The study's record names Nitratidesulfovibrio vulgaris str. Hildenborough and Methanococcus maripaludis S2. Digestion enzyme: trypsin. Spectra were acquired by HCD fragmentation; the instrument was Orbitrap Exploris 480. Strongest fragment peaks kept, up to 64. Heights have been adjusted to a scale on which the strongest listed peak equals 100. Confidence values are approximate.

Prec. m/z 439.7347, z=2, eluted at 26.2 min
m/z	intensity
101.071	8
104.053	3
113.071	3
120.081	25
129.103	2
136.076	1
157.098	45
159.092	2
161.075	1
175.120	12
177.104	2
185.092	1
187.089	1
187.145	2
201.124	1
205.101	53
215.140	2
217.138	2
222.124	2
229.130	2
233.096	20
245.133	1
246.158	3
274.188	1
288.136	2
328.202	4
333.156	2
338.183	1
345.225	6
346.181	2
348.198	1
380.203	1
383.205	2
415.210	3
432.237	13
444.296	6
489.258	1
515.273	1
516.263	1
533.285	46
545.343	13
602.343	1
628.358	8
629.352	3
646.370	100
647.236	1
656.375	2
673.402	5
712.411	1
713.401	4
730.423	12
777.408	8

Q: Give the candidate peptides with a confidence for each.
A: TMLTWAR
Certainty: very high
Alternatives: none close

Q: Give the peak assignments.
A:
m/z 646.370: y5
m/z 205.101: a2
m/z 533.285: y4
m/z 233.096: b2
m/z 432.237: y3
m/z 175.120: y1
m/z 628.358: y5-H2O
m/z 777.408: y6
m/z 415.210: y3-NH3
m/z 104.053: imm(M)
m/z 246.158: y2
m/z 217.138: int ML-CO
m/z 215.140: int LT
m/z 159.092: imm(W)
m/z 229.130: y2-NH3
m/z 187.145: int LT-CO
m/z 346.181: b3
m/z 288.136: int TW
m/z 380.203: y6-H2O 2+
m/z 516.263: y4-NH3
m/z 515.273: y4-H2O
m/z 245.133: int ML